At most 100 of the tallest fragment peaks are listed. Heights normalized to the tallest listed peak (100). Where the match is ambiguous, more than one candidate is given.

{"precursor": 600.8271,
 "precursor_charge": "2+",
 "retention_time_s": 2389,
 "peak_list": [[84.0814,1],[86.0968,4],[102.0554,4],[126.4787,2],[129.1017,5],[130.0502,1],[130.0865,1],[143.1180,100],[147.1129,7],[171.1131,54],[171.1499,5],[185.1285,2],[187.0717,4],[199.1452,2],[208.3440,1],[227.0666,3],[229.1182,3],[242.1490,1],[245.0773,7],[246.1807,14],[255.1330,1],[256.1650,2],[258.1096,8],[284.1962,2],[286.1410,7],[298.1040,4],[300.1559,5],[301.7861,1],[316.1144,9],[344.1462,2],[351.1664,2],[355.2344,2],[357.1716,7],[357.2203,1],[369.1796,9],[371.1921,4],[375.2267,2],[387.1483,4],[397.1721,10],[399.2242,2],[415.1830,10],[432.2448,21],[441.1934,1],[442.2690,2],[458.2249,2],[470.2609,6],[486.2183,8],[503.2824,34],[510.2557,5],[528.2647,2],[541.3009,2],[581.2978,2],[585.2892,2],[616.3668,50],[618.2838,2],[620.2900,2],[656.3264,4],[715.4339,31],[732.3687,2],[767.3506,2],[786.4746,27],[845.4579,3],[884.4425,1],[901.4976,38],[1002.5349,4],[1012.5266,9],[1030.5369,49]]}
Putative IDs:
* AVEDAVLAGEVK | 99%
Modified residues: none
Elemental formula: C52H89N13O19
Precursor mass error: -0.1 ppm
Share of listed intensity explained: 88%
Bonds covered: 10 of 11
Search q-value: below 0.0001
Order taken from the database: A1-V2
Peak labels: 84.08: imm(K-17), 86.10: imm(L/I), 102.06: imm(E), 129.10: y1-18, 130.09: y1-17, 143.12: a2, 147.11: y1, 171.11: b2, 185.13: LA internal, 187.07: DA internal, 227.07: ED-18 internal, 229.12: VE internal, 242.15: LAG internal, 245.08: ED internal, 246.18: y2, 258.11: AGE internal, 284.20: AVL internal, 286.14: DAV internal, 298.10: EDA-18 internal, 300.16: b3, 316.11: EDA internal, 344.15: VED internal, 355.23: AVLA internal, 371.19: LAGE internal, 375.23: y3, 397.17: b4-18, 399.22: DAVL internal, 415.18: b4, 432.24: y4, 458.22: a5, 486.22: b5, 503.28: y5, 585.29: b6, 616.37: y6, 715.43: y7, 786.47: y8, 901.50: y9, 1012.53: y10-18, 1030.54: y10

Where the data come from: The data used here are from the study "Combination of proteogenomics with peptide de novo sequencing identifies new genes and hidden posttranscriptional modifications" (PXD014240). Sample origin: Sordaria macrospora. Recorded for this sample: strain: R19027 (wild type); genotype: wild type; genome: PRJNA391581; material: mycelium; time: 7 days; medium: BMM liquid medium; method: trypsin digestion, pH 8. Proteolysis was carried out with trypsin.